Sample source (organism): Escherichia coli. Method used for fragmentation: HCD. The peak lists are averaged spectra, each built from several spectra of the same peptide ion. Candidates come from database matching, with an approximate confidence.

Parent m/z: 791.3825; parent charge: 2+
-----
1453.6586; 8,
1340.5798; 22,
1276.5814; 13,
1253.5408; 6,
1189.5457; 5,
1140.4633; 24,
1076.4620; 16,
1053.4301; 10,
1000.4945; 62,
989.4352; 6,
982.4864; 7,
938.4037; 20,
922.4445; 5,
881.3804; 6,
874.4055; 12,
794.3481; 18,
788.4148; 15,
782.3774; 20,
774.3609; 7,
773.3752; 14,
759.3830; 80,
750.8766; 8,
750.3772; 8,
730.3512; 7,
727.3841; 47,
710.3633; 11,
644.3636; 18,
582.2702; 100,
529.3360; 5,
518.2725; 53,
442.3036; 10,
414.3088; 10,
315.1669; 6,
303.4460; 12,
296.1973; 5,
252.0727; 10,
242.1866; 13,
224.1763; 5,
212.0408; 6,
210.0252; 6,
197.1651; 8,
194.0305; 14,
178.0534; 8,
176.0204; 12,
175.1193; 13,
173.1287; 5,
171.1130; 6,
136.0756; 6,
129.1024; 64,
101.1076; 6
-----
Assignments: y1 at 175.1193, y4 at 582.2702, y6 at 794.3481, y7 at 881.3804, y8 at 938.4037, y9 at 1053.4301, y10 at 1140.4633, y11 at 1253.5408, y12 at 1340.5798, y13 at 1453.6586, b2 at 242.1866, b4 at 442.3036, b5 at 529.3360, b6 at 644.3636, b8 at 788.4148, b10 at 1000.4945, y4-CH4SO at 518.2725, y6-CH4SO at 730.3512, y8-CH4SO at 874.4055, y9-CH4SO at 989.4352, y10-CH4SO at 1076.4620, y11-CH4SO at 1189.5457, y12-CH4SO at 1276.5814, b2-H2O at 224.1763, b10-H2O at 982.4864, a1 at 101.1076, a4 at 414.3088, prec-CH4SO(2+) at 759.3830, prec-H2O(2+) at 782.3774, imm. Y at 136.0756
Interpretation: KLSISDGSPDPYM[+15.9949]R (high, 99%)
Molecular formula: C67H108N18O24S
Residues whose order the peaks leave open: P9-D10, P11-M13